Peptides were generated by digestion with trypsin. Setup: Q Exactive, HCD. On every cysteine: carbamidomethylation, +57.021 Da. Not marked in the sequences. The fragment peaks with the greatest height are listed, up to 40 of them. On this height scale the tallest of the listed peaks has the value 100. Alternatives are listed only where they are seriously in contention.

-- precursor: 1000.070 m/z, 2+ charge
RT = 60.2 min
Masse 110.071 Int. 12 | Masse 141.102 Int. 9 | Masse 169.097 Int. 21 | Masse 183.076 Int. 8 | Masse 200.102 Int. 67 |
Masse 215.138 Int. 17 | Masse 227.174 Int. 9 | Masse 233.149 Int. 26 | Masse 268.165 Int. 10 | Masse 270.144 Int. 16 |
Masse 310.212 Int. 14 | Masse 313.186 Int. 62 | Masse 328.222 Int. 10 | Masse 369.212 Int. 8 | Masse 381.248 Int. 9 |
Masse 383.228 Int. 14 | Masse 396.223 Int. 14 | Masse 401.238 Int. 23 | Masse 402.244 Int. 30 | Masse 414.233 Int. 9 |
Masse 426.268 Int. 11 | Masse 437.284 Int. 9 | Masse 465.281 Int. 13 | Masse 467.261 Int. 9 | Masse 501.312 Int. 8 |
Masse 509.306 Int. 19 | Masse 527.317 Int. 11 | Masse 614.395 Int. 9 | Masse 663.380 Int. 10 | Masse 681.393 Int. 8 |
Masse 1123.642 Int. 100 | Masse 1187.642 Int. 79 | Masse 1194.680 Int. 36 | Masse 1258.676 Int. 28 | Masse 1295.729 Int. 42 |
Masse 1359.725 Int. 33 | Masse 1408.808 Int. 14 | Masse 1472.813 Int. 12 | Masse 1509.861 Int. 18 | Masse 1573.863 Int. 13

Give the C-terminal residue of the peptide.
The residue is arginine (R).

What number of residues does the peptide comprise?
19 residues long.

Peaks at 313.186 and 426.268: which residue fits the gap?
Taking the difference yields 113.082, in agreement with leucine or isoleucine (L/I), residue mass 113.084.

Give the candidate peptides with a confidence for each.
AQLLTLTAPEM[Oxidation]TVLVGGLR (99%)

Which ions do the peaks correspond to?
1123.642 y11-CH4SO, 1187.642 y11, 200.102 b2, 313.186 b3, 1295.729 y13-CH4SO, 1194.680 y12-CH4SO, 1359.725 y13, 402.244 y4, 1258.676 y12, 169.097 int AP, 509.306 b5-H2O, 1509.861 y15-CH4SO, 215.138 int LT, 270.144 int TAP, 383.228 int LTAP, 1408.808 y14-CH4SO, 310.212 int LLT-H2O, 1573.863 y15, 1472.813 y14, 426.268 b4, 527.317 b5, 328.222 int LLT, 141.102 int AP-CO, 614.395 y6, 227.174 int LL, 501.312 y5, 183.076 b2-NH3

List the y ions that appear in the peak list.
y4, y5, y6, y11, y12, y13, y14 and y15.

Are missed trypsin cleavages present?
No missed cleavages.

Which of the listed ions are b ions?
b2, b3, b4 and b5.

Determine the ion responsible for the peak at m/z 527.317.
The ion b5 gives the peak at m/z 527.317; it corresponds to the first 5 residues (AQLLT), charge 1+.